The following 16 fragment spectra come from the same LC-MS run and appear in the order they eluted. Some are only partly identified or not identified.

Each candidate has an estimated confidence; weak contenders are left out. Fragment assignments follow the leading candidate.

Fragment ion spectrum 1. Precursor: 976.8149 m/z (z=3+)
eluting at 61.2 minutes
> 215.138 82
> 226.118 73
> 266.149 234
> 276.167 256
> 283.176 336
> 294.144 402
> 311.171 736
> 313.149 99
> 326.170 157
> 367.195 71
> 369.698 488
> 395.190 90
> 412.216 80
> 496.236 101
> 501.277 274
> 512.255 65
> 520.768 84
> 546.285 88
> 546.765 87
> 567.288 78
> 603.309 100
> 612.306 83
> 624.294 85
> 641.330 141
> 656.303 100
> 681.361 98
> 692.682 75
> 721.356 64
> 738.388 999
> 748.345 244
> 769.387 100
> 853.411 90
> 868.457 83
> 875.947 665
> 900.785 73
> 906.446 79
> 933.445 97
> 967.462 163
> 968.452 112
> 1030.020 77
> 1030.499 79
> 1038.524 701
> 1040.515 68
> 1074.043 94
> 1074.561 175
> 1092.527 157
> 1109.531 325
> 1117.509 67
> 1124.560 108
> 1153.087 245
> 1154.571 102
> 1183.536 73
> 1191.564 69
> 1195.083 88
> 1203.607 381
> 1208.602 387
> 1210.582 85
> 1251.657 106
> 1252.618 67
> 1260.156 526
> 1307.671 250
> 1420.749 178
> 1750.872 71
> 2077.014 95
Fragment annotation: no assignments
Peptide call: unassigned

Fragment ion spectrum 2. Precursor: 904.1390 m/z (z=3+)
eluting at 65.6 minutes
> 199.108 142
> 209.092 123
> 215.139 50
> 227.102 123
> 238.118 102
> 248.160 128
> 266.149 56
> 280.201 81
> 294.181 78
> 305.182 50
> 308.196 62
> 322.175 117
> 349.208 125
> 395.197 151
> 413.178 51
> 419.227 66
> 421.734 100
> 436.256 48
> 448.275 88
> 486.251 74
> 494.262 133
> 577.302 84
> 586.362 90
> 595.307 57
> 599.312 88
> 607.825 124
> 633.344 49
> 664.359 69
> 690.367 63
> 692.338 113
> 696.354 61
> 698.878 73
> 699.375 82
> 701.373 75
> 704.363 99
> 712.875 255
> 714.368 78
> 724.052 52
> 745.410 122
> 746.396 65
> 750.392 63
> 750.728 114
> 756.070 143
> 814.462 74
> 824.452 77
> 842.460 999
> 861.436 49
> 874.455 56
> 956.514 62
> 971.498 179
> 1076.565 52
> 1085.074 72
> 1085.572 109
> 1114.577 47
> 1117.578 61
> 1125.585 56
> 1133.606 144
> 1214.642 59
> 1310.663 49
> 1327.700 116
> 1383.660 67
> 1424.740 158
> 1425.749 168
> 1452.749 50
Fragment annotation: no assignments
Peptide call: unknown

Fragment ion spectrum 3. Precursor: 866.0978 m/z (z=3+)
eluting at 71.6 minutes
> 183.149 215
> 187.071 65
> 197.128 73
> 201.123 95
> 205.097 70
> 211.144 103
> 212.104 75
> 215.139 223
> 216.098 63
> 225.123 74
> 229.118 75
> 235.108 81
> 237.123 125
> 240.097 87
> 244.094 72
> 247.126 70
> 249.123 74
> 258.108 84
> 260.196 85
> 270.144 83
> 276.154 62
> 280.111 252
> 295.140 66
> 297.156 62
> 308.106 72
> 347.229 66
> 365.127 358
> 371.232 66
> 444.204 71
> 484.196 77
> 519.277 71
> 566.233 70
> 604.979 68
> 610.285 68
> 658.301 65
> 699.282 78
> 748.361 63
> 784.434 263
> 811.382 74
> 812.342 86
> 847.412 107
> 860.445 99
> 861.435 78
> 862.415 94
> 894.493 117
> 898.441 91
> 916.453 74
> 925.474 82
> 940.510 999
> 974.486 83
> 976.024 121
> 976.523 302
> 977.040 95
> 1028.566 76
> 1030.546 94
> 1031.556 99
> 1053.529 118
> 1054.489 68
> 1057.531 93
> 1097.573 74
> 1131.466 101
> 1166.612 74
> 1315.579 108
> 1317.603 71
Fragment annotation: 276.154: y2 | 519.277: y4 | 811.382: y6 | 1053.529: y8 | 1166.612: y9 | 1131.466: b9 | 566.233: b9^2+ | 1315.579: b11 | 658.301: b11^2+
Peptide call: IYC[+57.0215]QNHDEAIALLEIYEKDEK via the M+2 peak, tentative

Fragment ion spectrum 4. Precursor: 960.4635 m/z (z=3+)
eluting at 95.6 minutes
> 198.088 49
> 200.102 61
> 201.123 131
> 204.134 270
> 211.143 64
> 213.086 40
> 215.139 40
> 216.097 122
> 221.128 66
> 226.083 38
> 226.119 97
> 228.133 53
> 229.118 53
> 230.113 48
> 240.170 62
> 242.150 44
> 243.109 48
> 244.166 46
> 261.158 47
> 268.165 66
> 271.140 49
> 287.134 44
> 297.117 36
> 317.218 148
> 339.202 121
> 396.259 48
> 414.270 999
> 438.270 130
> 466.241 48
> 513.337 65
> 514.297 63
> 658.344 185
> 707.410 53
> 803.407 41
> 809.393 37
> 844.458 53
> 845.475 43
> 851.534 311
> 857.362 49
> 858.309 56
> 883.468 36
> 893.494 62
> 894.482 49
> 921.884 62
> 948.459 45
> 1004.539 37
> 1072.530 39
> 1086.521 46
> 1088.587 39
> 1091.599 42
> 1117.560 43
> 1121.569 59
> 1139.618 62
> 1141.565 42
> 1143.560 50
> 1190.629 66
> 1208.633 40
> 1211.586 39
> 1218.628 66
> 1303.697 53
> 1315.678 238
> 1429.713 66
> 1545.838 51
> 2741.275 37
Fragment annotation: 204.134: y2 | 317.218: y3 | 244.166: y5^2+ | 707.410: y7 | 893.494: y8 | 1139.618: y10 | 1117.560: y21^2+ | 200.102: b2 | 271.140: b3
Peptide call: QAAC[+57.0215]GGTGC[+57.0215]AVLN[+0.9840]GEGHVFVWGYGILGK, leaning or QAAC[+57.0215]GGTGC[+57.0215]AVLNGEGHVFVWGYGILGK via the M+1 peak, doubtful
Protein match: RCC1-like G exchanging factor-like protein (RCC1L, Q96I51)
Residues: 340-367

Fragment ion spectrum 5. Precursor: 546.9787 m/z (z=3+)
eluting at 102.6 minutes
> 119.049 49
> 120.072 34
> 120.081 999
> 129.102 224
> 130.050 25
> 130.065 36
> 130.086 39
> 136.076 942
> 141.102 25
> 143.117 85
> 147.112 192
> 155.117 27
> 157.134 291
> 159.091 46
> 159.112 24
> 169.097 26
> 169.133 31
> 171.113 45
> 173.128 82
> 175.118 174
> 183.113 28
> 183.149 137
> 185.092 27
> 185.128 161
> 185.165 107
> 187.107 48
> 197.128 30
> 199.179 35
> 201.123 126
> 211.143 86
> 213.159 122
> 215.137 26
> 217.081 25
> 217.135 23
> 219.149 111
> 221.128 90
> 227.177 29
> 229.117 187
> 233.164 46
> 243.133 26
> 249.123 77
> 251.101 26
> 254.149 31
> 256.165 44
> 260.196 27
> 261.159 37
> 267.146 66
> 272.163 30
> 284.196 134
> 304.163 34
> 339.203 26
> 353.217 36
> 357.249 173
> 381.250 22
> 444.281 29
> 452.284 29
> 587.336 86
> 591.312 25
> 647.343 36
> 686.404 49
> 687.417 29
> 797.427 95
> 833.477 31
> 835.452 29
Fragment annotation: 147.112: y1 | 260.196: y2 | 357.249: y3 | 587.336: y5 | 686.404: y6 | 833.477: y7 | 185.128: b2 | 256.165: b3 | 129.102: y1-H2O | 130.086: y1-NH3 | 157.134: a2 | 284.196: int LAV | 120.081: imm F
Peptide call: ALAVTFTTFVTEPLK via the M+1 peak, confident
Elemental formula: C78H124N16O22
Theoretical neutral mass: 1636.9076 Da
Intensity explained: 40%
Protein match: Chloride channel CLIC-like protein 1 (CLCC1, Q96S66)
Residues: 299-313
Residues whose order the peaks leave open: A1-L2, V4-T8, T11-E12

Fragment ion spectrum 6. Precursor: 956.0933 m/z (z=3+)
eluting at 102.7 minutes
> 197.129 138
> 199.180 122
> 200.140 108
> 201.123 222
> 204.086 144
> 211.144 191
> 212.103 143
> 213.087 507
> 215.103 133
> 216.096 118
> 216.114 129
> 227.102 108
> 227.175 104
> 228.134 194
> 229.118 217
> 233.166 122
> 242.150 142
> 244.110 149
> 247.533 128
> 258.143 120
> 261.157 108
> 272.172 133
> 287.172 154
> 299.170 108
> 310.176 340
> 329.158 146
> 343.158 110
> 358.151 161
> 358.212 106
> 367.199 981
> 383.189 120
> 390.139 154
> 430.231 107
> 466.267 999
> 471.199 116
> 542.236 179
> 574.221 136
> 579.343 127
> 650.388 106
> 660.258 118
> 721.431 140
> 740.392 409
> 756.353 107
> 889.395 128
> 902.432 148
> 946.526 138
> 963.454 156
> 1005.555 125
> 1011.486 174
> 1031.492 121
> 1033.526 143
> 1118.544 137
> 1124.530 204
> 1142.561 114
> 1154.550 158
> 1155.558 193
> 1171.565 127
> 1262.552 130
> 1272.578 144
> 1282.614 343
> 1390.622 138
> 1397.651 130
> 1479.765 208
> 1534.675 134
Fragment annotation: 310.176: y2 | 367.199: y3 | 466.267: y4 | 579.343: y5 | 650.388: y6 | 721.431: y7 | 1124.530: y10 | 1282.614: y12 | 1397.651: y13 | 889.395: b8-H2O | 358.151: int GWN
Peptide call: MAGWNAYIDNLM[+15.9949]ADGTC[+57.0215]QDAAIVGYK via the M+2 peak, tentative or M[+15.9949]AGWN[+0.9840]AYIDNLMADGTC[+57.0215]QDAAIVGYK via the M+1 peak, doubtful or M[+15.9949]AGWNAYIDNLMADGTC[+57.0215]QDAAIVGYK via the M+2 peak, doubtful or M[+15.9949]AGWNAYIDN[+0.9840]LMADGTC[+57.0215]QDAAIVGYK via the M+1 peak, doubtful
Protein match: Profilin-1 (PFN1, P07737)
Residues: 1-26

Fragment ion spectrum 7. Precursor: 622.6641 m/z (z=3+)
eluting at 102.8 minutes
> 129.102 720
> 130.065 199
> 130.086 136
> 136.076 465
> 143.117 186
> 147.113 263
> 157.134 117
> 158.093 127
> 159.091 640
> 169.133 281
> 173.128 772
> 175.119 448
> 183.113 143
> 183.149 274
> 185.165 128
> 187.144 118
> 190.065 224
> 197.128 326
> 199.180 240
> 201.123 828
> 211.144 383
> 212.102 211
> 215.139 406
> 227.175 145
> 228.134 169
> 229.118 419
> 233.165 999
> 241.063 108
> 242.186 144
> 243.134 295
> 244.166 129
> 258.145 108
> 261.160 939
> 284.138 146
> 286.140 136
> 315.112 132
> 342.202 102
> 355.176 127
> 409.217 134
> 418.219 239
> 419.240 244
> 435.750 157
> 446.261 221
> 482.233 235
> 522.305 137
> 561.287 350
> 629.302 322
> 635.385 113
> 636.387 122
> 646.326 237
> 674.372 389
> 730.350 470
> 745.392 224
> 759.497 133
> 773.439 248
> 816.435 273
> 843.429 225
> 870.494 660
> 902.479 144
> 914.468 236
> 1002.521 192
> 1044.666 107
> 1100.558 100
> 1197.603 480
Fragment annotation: 175.119: y1 | 482.233: y4 | 629.302: y5 | 730.350: y6 | 843.429: y7 | 914.468: y8 | 1100.558: y9 | 1197.603: y10 | 315.112: b2 | 158.093: y1-NH3 | 816.435: y14-NH3^2+ | 190.065: a1 | 355.176: int PWA | 136.076: imm Y | 159.091: imm W
Peptide call: [+57.0215]-C[+57.0215]PLLKPWALTFSYGR, leaning

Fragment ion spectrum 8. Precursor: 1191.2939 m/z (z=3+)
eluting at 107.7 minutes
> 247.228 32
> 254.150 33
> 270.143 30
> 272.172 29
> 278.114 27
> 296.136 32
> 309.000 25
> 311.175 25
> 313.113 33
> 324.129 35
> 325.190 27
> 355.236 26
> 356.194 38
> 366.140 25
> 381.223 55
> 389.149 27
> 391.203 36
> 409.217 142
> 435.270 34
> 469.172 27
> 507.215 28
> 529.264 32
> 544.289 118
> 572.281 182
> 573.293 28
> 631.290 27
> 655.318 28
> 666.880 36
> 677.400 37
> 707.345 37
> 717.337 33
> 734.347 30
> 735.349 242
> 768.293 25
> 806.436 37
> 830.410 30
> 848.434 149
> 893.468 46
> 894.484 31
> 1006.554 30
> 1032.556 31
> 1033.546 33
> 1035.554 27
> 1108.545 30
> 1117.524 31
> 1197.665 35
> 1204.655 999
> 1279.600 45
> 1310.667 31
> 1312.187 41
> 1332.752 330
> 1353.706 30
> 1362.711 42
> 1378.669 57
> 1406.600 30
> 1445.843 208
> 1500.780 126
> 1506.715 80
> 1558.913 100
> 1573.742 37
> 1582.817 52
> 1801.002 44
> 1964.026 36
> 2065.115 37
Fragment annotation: 435.270: y3 | 677.400: y5 | 806.436: y6 | 893.468: y7 | 1006.554: y8 | 1204.655: y10 | 1332.752: y11 | 666.880: y11^2+ | 1445.843: y12 | 1558.913: y13 | 1033.546: y17^2+ | 1197.665: y20^2+ | 1312.187: y22^2+ | 1362.711: y23^2+ | 1500.780: y25^2+ | 409.217: b4 | 572.281: b5 | 735.349: b6 | 848.434: b7 | 1279.600: b11 | 1378.669: b12 | 1506.715: b13 | 1353.706: y23-H2O^2+ | 254.150: b3-H2O | 391.203: b4-H2O | 717.337: b6-H2O | 830.410: b7-H2O | 631.290: b11-H2O^2+ | 381.223: a4 | 544.289: a5 | 296.136: int ASH | 355.236: int QLL
Peptide call: IASHYYITNDTVQTYN[+0.9840]QLLKPTLSEIELFR, tentative or IASHYYITNDTVQTYNQ[+0.9840]LLKPTLSEIELFR, doubtful or IASHYYITNDTVQ[+0.9840]TYNQLLKPTLSEIELFR, doubtful
Protein match: U5 small nuclear ribonucleoprotein 200 kDa helicase (SNRNP200, O75643)
Residues: 987-1016

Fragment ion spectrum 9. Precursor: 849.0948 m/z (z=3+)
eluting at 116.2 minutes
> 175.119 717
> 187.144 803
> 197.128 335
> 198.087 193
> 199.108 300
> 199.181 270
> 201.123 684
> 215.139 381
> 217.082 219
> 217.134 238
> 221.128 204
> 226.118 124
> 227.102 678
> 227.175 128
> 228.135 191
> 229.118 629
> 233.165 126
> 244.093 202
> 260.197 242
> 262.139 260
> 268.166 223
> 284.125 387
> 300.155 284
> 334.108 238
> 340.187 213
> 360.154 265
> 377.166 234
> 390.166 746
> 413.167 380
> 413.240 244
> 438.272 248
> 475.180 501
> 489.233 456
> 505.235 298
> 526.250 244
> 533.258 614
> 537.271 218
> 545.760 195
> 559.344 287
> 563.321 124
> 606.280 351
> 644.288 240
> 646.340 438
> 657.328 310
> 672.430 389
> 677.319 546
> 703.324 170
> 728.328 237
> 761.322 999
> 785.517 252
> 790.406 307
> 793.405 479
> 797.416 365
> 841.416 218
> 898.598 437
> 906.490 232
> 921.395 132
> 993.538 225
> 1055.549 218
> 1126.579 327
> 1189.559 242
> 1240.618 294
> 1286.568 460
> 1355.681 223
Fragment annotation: 262.139: y2 | 377.166: y3 | 533.258: y5 | 646.340: y6 | 793.405: y7 | 906.490: y8 | 1126.579: y10 | 1240.618: y12 | 215.139: b2 | 197.128: b2-H2O | 187.144: a2 | 268.166: int VPA | 340.187: int IPE | 390.166: int PEY | 489.233: int PEYV | 657.328: int PEYVPA
Peptide call: TIPEYVPAFANTGGGYLFIGVDDK via the M+1 peak, fairly confident
Elemental formula: C119H174N26O36
Theoretical neutral mass: 2543.2584 Da
Intensity explained: 30%
Protein match: Schlafen family member 11 (SLFN11, Q7Z7L1)
Residues: 230-253
Residues whose order the peaks leave open: T1-I2, P3-T12, G15-Y16, G20-V21, D23-K24

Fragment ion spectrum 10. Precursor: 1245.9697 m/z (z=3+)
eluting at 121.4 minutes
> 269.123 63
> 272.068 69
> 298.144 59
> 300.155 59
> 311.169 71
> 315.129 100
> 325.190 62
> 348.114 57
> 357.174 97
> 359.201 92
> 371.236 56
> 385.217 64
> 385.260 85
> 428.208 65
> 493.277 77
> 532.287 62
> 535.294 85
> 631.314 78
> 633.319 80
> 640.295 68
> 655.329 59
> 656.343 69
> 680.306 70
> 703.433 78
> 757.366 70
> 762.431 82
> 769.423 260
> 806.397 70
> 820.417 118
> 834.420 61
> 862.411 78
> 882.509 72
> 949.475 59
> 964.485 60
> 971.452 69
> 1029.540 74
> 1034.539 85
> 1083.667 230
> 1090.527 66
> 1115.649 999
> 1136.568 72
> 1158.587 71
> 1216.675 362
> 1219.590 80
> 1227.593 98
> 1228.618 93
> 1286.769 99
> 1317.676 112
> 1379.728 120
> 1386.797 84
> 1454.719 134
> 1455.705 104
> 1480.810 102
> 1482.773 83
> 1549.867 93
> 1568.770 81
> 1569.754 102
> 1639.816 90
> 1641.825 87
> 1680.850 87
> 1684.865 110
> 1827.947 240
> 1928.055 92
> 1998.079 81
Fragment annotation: 1115.649: y10 | 1216.675: y11 | 1480.810: y13 | 535.294: b6 | 762.431: b8 | 1034.539: b11 | 1454.719: b14 | 1568.770: b15 | 1639.816: b16 | 820.417: b16^2+ | 862.411: b17-NH3^2+ | 1455.705: b27-NH3^2+ | 493.277: int PPLAN | 656.343: int PPLANY
Peptide call: VGAGLHNLGNTC[+57.0215]FLNATIQC[+57.0215]LTYTPPLANYLLSK via the M+1 peak, leaning or VGAGLHNLGNTC[+57.0215]FLNATIQ[+0.9840]C[+57.0215]LTYTPPLANYLLSK, doubtful or VGAGLHNLGNTC[+57.0215]FLN[+0.9840]ATIQC[+57.0215]LTYTPPLANYLLSK, doubtful
Protein match: Ubiquitin carboxyl-terminal hydrolase 36 (USP36, Q9P275)
Residues: 120-153

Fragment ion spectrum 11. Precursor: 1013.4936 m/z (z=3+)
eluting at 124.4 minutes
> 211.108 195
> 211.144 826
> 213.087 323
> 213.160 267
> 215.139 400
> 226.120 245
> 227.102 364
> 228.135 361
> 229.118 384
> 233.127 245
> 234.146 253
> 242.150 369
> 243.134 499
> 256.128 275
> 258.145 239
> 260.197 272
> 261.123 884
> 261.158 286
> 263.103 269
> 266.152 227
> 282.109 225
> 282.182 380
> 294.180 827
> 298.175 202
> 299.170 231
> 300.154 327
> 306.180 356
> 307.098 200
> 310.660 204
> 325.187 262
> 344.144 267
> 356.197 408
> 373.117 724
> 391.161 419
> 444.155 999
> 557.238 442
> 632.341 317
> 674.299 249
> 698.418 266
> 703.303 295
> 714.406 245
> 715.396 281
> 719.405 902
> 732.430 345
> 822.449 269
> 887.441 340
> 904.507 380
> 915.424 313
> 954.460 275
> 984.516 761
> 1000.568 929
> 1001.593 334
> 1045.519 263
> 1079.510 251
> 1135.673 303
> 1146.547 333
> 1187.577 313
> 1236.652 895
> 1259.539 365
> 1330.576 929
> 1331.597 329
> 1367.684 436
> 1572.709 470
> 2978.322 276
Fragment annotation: 294.180: y2 | 1236.652: y10 | 1367.684: y11 | 373.117: b3 | 444.155: b4 | 557.238: b5 | 1259.539: b11 | 1330.576: b12 | 1572.709: b14 | 300.154: int IDA
Peptide call: C[+57.0215]TQ[-17.0265]ALYHSSIDALEVMSDQELKELFK, tentative

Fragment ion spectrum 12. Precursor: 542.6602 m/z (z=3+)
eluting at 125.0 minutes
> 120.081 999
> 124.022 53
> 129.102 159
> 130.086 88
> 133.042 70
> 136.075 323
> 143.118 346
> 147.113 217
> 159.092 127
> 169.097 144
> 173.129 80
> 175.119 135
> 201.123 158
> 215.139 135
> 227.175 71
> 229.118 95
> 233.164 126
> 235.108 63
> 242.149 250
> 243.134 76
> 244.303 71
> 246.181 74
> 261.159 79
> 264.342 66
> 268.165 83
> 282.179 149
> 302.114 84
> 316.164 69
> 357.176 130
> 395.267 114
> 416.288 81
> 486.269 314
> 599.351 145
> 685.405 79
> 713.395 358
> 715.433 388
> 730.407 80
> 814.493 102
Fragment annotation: 147.113: y1 | 246.181: y2 | 416.288: y4 | 715.433: y7 | 814.493: y8 | 268.165: b2 | 486.269: b4 | 599.351: b5 | 713.395: b6 | 129.102: y1-H2O | 130.086: y1-NH3 | 143.118: a1 | 685.405: a6 | 169.097: int PA | 201.123: int DI-CO | 229.118: int DI | 233.164: int FL-CO | 242.149: int IAG | 261.159: int FL | 316.164: int PAF | 357.176: int DIAG | 120.081: imm F
Peptide call: [+57.0215]-IPAFLNVVDIAGLVK, leaning

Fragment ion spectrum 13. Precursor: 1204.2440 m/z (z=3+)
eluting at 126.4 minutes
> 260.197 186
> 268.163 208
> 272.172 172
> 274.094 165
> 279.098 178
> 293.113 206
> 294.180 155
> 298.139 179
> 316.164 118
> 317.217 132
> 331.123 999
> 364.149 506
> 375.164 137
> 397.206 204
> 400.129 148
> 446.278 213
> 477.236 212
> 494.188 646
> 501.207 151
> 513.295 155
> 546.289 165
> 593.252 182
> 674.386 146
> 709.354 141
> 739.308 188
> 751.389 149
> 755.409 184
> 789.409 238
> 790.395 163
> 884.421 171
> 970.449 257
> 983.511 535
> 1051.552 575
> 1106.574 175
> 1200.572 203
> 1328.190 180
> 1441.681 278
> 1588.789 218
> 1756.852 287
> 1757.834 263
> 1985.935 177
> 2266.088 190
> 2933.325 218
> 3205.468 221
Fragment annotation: 260.197: y2 | 446.278: y3 | 674.386: y5 | 789.409: y6 | 1441.681: y12 | 1756.852: y15 | 331.123: b3 | 494.188: b4 | 593.252: b5 | 364.149: int YEA | 477.236: int YEAL
Peptide call: NTDYVYEALLNTDIDIDSLEADSHLDEVWIK via the M+1 peak, fairly confident or NTDYVYEALLN[+0.9840]TDIDIDSLEADSHLDEVWIK, doubtful
Elemental formula: C160H241N37O58
Theoretical neutral mass: 3608.7046 Da
Intensity explained: 37%
Protein match: Translation initiation factor IF-2, mitochondrial (MTIF2, P46199)
Residues: 109-139
Residues whose order the peaks leave open: N1-D3, Y6-I16, D17-L19, E20-L25, E27-V28, I30-K31

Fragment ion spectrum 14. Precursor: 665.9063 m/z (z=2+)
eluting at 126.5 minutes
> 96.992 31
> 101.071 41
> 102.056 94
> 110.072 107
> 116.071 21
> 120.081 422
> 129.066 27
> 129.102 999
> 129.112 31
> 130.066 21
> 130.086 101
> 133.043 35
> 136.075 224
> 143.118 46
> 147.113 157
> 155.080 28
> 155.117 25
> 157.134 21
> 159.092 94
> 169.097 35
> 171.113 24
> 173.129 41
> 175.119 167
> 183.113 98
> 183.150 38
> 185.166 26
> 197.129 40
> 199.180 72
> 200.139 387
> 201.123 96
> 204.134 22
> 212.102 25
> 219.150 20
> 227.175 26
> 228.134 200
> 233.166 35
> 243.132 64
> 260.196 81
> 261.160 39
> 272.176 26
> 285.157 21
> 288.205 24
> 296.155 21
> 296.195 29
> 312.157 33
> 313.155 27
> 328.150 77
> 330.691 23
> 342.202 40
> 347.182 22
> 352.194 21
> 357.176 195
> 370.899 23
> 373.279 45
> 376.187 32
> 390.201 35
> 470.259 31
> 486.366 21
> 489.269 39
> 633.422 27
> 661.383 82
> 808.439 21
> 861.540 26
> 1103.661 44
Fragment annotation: 147.113: y1 | 260.196: y2 | 373.279: y3 | 486.366: y4 | 633.422: y5 | 861.540: y7 | 1103.661: y9 | 228.134: b2 | 357.176: b3 | 470.259: b4 | 130.086: y1-NH3 | 129.102: a1 | 200.139: a2 | 199.180: int LL-CO | 227.175: int LL | 233.166: int FL-CO | 243.132: int EL | 261.160: int FL | 342.202: int ELV | 376.187: int VEF | 390.201: int EFL | 489.269: int LVEF | 102.056: imm E | 120.081: imm F
Peptide call: [+57.0215]-VAELVEFLLLK, leaning

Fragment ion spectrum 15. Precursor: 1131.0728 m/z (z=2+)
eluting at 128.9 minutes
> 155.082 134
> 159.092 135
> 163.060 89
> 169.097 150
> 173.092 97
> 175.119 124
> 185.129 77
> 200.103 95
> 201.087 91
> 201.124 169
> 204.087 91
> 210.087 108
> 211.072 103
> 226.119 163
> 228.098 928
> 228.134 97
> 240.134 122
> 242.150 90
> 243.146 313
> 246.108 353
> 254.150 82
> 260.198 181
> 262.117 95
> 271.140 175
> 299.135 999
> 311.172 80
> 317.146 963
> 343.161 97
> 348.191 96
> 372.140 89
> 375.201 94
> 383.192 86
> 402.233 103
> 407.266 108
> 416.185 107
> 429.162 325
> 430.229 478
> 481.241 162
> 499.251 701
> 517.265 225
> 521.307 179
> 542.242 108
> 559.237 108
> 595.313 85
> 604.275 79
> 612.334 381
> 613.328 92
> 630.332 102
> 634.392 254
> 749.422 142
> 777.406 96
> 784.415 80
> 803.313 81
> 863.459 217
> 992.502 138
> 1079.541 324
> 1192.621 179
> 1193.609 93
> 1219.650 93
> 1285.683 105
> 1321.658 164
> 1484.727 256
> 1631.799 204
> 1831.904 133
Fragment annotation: 260.198: y2 | 407.266: y3 | 521.307: y4 | 634.392: y5 | 749.422: y6 | 863.459: y7 | 992.502: y8 | 1079.541: y9 | 1192.621: y10 | 1321.658: y11 | 1484.727: y12 | 1631.799: y13 | 1831.904: y15 | 246.108: b2 | 317.146: b3 | 430.229: b4 | 517.265: b5 | 777.406: b7 | 228.098: b2-H2O | 299.135: b3-H2O | 499.251: b5-H2O | 612.334: b6-H2O | 402.233: a4 | 155.082: int TA-H2O | 173.092: int TA | 185.129: int AI | 201.124: int IS | 228.134: int LN | 262.117: int NF | 343.161: int NDL | 348.191: int SLF | 375.201: int LNF
Peptide call: [+57.0215]-STAISLFYELSENDLNFIK, leaning

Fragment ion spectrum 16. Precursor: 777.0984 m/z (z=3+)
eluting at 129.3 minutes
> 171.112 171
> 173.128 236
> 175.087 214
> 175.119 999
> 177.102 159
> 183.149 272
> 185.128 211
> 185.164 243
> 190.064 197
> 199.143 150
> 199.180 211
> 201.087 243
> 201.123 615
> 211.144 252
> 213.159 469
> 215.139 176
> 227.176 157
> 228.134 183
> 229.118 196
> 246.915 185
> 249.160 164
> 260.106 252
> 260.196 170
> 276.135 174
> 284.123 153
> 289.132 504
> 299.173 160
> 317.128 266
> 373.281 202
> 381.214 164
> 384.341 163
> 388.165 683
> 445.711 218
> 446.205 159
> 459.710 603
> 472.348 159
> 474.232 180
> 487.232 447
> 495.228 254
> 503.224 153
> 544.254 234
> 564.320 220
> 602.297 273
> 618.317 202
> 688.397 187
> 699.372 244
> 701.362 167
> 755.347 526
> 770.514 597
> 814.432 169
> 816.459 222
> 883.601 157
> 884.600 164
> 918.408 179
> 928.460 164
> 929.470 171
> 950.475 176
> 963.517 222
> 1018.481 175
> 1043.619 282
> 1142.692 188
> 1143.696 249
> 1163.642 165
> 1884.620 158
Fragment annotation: 260.196: y2 | 373.281: y3 | 472.348: y4 | 770.514: y7 | 883.601: y8 | 1043.619: y9 | 1142.692: y10 | 317.128: b2 | 388.165: b3 | 487.232: b4 | 544.254: b5 | 755.347: b8 | 918.408: b9 | 190.064: a1 | 289.132: a2 | 228.134: int AVG | 299.173: int IGQ | 446.205: int PGGYA | 884.600: y8 isotope | 1143.696: y10 isotope
Peptide call: [+57.0215]-C[+57.0215]VAVGPGGYAVVVC[+57.0215]IGQIVLLK, leaning

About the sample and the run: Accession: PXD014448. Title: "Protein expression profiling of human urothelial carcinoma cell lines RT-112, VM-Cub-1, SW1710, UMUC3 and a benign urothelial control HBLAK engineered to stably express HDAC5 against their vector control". The sample is from Homo sapiens. Cells lysed in urea/thiourea/CHAPS buffer, proteins stacked in acrylamide gel, in-gel trypsin digestion; label-free LC-MS on Ultimate 3000 RSLC with 2 h gradient and Q Exactive Plus, data-dependent top10; MaxQuant LFQ. Sample conditions: strain: UM-UC-3; material: cultured cells; genotype: HDAC5 overexpression (lentiviral); health: urothelial carcinoma; medium: DMEM GlutaMAX with 10% fetal calf serum. Digestion was done with trypsin. Peptides were fragmented with HCD.